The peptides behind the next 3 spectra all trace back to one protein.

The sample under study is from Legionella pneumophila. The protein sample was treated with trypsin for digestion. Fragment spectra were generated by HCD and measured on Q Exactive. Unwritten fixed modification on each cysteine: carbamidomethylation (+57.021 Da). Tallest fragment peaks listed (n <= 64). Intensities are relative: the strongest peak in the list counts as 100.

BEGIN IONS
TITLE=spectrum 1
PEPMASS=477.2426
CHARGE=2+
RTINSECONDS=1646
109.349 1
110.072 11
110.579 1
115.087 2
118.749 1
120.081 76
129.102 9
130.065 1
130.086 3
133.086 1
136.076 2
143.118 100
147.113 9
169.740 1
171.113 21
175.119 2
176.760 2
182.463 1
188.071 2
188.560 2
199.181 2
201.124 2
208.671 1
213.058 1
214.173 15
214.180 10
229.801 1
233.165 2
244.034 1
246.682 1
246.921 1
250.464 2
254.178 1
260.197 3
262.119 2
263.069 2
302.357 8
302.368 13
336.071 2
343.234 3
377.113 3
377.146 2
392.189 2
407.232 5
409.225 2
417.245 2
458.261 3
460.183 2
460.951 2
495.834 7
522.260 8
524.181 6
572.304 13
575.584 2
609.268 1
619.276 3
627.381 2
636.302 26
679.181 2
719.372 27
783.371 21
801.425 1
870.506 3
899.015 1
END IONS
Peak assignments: 147.113 is y1; 260.197 is y2; 407.232 is y3; 522.260 is y4; 636.302 is y5; 783.371 is y6; 392.189 is y6²⁺; 171.113 is b2; 129.102 is y1-H2O; 130.086 is y1-NH3; 343.234 is y3-CH4SO; 458.261 is y4-CH4SO; 572.304 is y5-CH4SO; 619.276 is y5-NH3; 719.372 is y6-CH4SO; 143.118 is a2; 262.119 is internal FN; 263.069 is internal DM[Oxidation]; 377.113 is internal NDM[Oxidation]; 377.146 is internal FND; 524.181 is internal FNDM[Oxidation]; 120.081 is F immonium
Suggested sequence: GLFNDM[Oxidation]IK
Est. probability: 0.99
Not ruled out: none in contention

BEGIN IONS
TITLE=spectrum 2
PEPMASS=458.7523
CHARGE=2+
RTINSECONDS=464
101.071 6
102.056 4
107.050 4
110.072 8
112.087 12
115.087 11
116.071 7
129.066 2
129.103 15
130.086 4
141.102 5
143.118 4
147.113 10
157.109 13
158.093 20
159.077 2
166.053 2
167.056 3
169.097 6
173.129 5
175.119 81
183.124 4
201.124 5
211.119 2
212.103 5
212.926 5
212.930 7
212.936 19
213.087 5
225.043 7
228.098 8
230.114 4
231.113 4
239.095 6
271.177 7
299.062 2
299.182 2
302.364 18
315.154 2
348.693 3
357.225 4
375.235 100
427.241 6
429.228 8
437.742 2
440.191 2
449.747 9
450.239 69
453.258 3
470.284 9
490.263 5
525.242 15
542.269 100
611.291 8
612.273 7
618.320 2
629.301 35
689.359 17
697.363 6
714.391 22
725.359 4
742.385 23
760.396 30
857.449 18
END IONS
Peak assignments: 175.119 is y1; 375.235 is y3; 490.263 is y4; 618.320 is y5; 689.359 is y6; 760.396 is y7; 299.182 is b3; 427.241 is b4; 542.269 is b5; 629.301 is b6; 315.154 is b6²⁺; 742.385 is b7; 157.109 is y1-H2O; 158.093 is y1-NH3; 271.177 is y2-NH3; 357.225 is y3-H2O; 211.119 is b2-NH3; 525.242 is b5-NH3; 611.291 is b6-H2O; 612.273 is b6-NH3; 725.359 is b7-NH3; 714.391 is a7; 449.747 is precursor-H2O²⁺; 450.239 is precursor-NH3²⁺; 173.129 is internal SI-CO; 201.124 is internal SI; 101.071 is Q immonium; 112.087 is R-NH3 immonium
Suggested sequence: RAAQDSIR
Est. probability: 0.99
Not ruled out: none in contention

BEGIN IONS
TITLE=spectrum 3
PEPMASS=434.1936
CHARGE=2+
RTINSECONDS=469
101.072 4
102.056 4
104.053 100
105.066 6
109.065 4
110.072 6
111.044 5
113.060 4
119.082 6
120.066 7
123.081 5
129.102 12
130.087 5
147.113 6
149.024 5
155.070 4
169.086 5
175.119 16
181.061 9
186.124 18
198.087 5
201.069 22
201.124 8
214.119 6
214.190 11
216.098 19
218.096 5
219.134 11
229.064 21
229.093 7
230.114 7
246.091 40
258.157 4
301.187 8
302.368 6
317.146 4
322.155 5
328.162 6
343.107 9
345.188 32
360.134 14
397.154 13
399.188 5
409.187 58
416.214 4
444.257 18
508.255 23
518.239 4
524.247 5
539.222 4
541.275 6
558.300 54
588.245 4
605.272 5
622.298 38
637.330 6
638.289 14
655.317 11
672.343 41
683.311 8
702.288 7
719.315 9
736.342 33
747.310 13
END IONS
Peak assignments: 175.119 is y1; 322.155 is y2; 409.187 is y3; 508.255 is y4; 622.298 is y5; 736.342 is y6; 246.091 is b2; 360.134 is b3; 258.157 is y2-CH4SO; 345.188 is y3-CH4SO; 444.257 is y4-CH4SO; 558.300 is y5-CH4SO; 605.272 is y5-NH3; 672.343 is y6-CH4SO; 719.315 is y6-NH3; 229.064 is b2-NH3; 343.107 is b3-NH3; 218.096 is a2; 186.124 is internal NV-CO; 214.119 is internal NV; 229.093 is internal NN; 328.162 is internal NNV; 104.053 is M immonium
Suggested sequence: MNNVSM[Oxidation]R
Est. probability: 0.99
Not ruled out: none in contention

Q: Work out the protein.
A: Small ribosomal subunit protein uS2 (rpsB, Q5ZUS8).

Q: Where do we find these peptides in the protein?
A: MNNVSMR (1-7), RAAQDSIR (74-81), GLFNDMIK (124-131).

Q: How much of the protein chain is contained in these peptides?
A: The covered part amounts to 23 of 254 residues (9%).